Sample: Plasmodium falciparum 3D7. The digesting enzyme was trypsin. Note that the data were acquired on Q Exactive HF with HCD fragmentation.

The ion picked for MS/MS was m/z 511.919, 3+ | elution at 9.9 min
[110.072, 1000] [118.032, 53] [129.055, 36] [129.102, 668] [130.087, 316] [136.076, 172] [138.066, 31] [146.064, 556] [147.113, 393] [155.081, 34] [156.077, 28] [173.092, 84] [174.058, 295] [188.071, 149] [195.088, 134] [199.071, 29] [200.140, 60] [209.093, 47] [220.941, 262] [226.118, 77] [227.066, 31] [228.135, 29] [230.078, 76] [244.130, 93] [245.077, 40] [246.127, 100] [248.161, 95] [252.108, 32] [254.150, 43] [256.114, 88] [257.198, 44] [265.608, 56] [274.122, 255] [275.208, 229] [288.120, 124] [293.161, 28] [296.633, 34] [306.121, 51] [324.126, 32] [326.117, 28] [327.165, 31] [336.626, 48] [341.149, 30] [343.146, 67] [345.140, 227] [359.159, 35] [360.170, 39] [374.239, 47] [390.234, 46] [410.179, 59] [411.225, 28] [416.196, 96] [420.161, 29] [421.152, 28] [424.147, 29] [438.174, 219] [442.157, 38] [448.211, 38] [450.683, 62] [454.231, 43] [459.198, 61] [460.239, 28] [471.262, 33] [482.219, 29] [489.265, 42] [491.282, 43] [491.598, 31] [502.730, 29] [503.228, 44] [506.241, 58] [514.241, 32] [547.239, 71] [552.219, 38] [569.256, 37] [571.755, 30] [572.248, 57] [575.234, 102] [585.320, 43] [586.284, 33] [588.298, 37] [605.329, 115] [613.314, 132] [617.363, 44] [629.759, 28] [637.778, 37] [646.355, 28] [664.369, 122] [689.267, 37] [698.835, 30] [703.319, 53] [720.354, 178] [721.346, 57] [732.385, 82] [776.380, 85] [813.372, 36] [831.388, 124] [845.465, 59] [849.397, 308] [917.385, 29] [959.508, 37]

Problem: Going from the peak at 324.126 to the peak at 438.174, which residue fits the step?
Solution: A residue mass of 114.043, that of asparagine (N), matches the observed gap of 114.048.

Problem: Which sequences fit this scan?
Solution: HGENHNLDKDNLK
Confidence: firm
Also possible: -

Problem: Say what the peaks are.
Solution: imm. H = 110.072, y1-H2O = 129.102, y1-NH3 = 130.087, y1 = 147.113, b2 = 195.088, b5 2+ = 288.120, b3-H2O = 306.121, b3 = 324.126, b6-NH3 2+ = 336.626, b6 2+ = 345.140, y3 = 374.239, a4 = 410.179, b4-H2O = 420.161, b4-NH3 = 421.152, b4 = 438.174, b8-NH3 2+ = 450.683, b8 2+ = 459.198, y4-H2O = 471.262, y4 = 489.265, precursor-NH3 3+ = 506.241, b9-H2O 2+ = 514.241, a5 = 547.239, b10-H2O 2+ = 571.755, b10-NH3 2+ = 572.248, b5 = 575.234, y5 = 617.363, b11 2+ = 637.778, b6 = 689.267, y12 2+ = 698.835, y6 = 732.385, y7 = 845.465, b8 = 917.385, y8 = 959.508

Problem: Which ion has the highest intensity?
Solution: At m/z 110.072 the ion is imm. H, which denotes the immonium ion of histidine.

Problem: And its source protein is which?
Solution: Vacuolar iron transporter (VIT, Q8I5I0), residues 34 to 46.

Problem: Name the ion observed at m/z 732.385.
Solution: The ion at m/z 732.385 is y6, corresponding to the last 6 residues (DKDNLK), charge 1+.